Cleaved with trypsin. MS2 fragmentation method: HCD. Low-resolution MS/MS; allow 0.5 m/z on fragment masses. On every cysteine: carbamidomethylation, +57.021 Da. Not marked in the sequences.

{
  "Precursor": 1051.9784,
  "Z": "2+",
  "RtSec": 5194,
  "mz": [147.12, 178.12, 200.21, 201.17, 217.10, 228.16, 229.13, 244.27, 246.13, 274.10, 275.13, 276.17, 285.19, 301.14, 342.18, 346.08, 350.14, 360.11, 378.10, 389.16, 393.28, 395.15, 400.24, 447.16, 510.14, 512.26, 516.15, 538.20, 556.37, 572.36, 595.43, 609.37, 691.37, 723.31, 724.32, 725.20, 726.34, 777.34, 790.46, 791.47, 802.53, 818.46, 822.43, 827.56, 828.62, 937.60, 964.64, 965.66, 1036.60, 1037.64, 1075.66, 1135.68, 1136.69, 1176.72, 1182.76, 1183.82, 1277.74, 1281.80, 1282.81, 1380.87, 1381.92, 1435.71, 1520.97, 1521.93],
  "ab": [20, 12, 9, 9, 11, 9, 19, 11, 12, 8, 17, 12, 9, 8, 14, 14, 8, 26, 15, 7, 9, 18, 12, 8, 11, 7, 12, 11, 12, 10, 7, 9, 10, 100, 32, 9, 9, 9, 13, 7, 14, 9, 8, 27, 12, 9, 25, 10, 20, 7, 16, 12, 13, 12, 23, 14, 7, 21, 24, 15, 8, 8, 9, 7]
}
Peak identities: 147.12 [y(1)+]; 246.13 [y(2)+]; 393.28 [y(3)+]; 556.37 [y(4)+]; 827.56 [y(7)+]; 964.64 [y(8)+]; 1182.76 [y(10)+]; 1281.80 [y(11)+]; 1380.87 [y(12)+]; 395.15 [b(3)+]; 723.31 [b(6)+]; 822.43 [b(7)+]; 228.16 [y(2)-H2O+]; 724.32 [b(6)+ isotope]; 828.62 [y(7)+ isotope]; 965.66 [y(8)+ isotope]; 1183.82 [y(10)+ isotope]; 1381.92 [y(12)+ isotope]
First choice: CSFCN(-17.03)AVVMSHGTLYFVK (0.50) / something else (0.50)